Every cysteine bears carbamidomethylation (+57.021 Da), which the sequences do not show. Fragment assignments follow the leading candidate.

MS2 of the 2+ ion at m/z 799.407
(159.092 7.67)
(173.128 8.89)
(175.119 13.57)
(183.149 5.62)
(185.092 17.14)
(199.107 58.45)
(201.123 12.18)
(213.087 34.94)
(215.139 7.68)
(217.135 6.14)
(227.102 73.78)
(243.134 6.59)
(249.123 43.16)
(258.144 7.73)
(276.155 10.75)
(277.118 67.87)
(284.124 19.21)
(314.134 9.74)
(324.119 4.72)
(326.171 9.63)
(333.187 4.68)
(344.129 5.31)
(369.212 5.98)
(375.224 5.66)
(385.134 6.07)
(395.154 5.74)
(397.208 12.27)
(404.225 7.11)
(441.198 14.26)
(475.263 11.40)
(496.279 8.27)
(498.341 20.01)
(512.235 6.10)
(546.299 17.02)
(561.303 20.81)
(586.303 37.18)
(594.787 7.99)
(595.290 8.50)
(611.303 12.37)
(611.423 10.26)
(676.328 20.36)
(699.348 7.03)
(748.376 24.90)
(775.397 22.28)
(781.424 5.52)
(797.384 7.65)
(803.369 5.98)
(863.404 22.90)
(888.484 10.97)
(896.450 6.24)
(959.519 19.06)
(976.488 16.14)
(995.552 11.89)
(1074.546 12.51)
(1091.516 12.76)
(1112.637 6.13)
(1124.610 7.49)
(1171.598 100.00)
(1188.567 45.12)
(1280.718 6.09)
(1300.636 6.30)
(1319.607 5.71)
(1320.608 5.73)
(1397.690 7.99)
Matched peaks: {"276.155": "y2 +EK", "375.224": "y3 +V", "561.303": "y4 +W", "676.328": "y5 +D", "775.397": "y6 +V", "888.484": "y7 +L", "959.519": "y8 +A", "1074.546": "y9 +D", "1171.598": "y10 +P", "586.303": "y10++", "1300.636": "y11 +E", "1397.690": "y12 +P", "699.348": "y12++", "201.123": "b2 +LS", "258.144": "y2-H2O", "173.128": "a2", "284.124": "internal-PDA", "314.134": "internal-SPE", "397.208": "internal-PDAL", "496.279": "internal-PDALV", "611.303": "internal-PDALVD", "159.092": "immonium W"}
Call: LSPEPDALVDWVEK
How sure: 99%
Modifications: none
Molecular formula: C73H112N16O24
Share of listed intensity explained: 36%
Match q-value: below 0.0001
Protein match: 3-dehydroquinate dehydratase (SPO1135, Q5LUB9)
Location: 161-174
Residues whose order the peaks leave open: L1-S2, E13-K14
Likely co-fragmented peptide: FEMPDLDAMAAATGR (2+, m/z 798.36): y1 175.119, b2 277.118, y3 333.187, y4 404.225, y5 475.263, y6 546.299, y8 748.376, y9 863.404, y10 976.488, y11 1091.516, y12 1188.567, y13 1319.607

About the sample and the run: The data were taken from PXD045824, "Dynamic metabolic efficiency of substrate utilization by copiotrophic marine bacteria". Species listed for the study: Alteromonas macleodii and Ruegeria pomeroyi DSS-3. Recorded for this sample: strain: DSS-3; material: cells; medium: acetate. Enzymatic digestion was performed using trypsin. Instrument = Orbitrap Fusion.